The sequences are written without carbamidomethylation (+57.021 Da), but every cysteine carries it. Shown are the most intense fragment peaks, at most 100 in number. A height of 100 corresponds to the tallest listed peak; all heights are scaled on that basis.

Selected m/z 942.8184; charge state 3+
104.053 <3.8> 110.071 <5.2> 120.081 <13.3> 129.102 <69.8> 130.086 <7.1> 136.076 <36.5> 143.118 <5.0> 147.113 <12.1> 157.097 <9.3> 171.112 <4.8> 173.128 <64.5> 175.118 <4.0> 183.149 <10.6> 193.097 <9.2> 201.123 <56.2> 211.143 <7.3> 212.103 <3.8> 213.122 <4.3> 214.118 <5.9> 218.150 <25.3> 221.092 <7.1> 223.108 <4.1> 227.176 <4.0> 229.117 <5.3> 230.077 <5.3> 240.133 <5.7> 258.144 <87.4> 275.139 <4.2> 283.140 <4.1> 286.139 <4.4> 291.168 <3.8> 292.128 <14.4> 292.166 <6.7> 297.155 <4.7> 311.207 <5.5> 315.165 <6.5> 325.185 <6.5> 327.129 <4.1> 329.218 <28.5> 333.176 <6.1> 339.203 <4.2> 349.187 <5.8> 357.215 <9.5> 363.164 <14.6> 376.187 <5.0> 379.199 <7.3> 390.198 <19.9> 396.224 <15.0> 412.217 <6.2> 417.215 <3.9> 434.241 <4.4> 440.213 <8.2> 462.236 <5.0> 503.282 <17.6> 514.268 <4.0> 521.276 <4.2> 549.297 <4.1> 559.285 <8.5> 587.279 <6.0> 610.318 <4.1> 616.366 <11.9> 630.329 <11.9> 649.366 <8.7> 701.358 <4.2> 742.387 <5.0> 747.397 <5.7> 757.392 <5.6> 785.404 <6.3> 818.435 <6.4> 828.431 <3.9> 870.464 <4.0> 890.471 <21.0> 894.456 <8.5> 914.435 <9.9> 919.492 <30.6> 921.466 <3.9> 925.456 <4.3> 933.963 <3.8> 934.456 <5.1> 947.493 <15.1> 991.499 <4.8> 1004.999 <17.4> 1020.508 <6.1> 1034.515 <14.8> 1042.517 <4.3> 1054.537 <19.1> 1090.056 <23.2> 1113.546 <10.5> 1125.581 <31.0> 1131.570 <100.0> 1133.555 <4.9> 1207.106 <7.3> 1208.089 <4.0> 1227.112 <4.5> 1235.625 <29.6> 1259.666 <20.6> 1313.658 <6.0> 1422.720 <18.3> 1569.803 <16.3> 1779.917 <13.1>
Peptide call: SLGVGYAAVDNPIFYKPN[+0.9840]TAMLLGDAK
Probability: 0.99
Modified residues: deamidation on N18
Backbone bonds with an ion: 24 of 26
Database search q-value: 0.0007
Protein's organism: Mus musculus
Order not shown by the fragments: S1-L2, P12-I13
Peak identities: 147.113 [y1], 218.150 [y2], 333.176 [y3], 390.198 [y4], 503.282 [y5], 616.366 [y6], 747.397 [y7], 919.492 [y9], 1034.515 [y10], 1131.570 [y11], 1259.666 [y12], 630.329 [y12++], 1422.720 [y13], 1569.803 [y14], 785.404 [y14++], 1779.917 [y16], 890.471 [y16++], 947.493 [y17++], 1054.537 [y19++], 1090.056 [y20++], 1125.581 [y21++], 1207.106 [y22++], 1235.625 [y23++], 1313.658 [y25++], 201.123 [b2], 258.144 [b3], 357.215 [b4], 818.435 [b9], 1004.999 [b19++], 129.102 [y1-H2O], 130.086 [y1-NH3], 315.165 [y3-H2O], 1113.546 [y11-H2O], 1227.112 [y23-NH3++], 240.133 [b3-H2O], 339.203 [b4-H2O], 396.224 [b5-H2O], 559.285 [b6-H2O], 701.358 [b8-H2O], 173.128 [a2], 329.218 [a4], 143.118 [internal LG-CO], 157.097 [internal GV], 171.112 [internal LG], 183.149 [internal PI-CO], 193.097 [internal GY-CO], 211.143 [internal PI], 212.103 [internal NP], 214.118 [internal GVG], 221.092 [internal GY], 227.176 [internal LL], 230.077 [internal DN], 286.139 [internal AVD], 292.128 [internal GYA], 292.166 [internal YK], 325.185 [internal NPI], 327.129 [internal DNP], 363.164 [internal GYAA], 417.215 [internal TAML], 440.213 [internal DNPI], 521.276 [internal PIFY], 649.366 [internal PIFYK], 104.053 [imm. M], 120.081 [imm. F], 136.076 [imm. Y]

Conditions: The origin of the sample is Mus musculus. The sample: genotype: wild type; material: heart; extract: integral membrane fraction (carbonate-extracted); time: adult. Digestion of the proteins employed trypsin.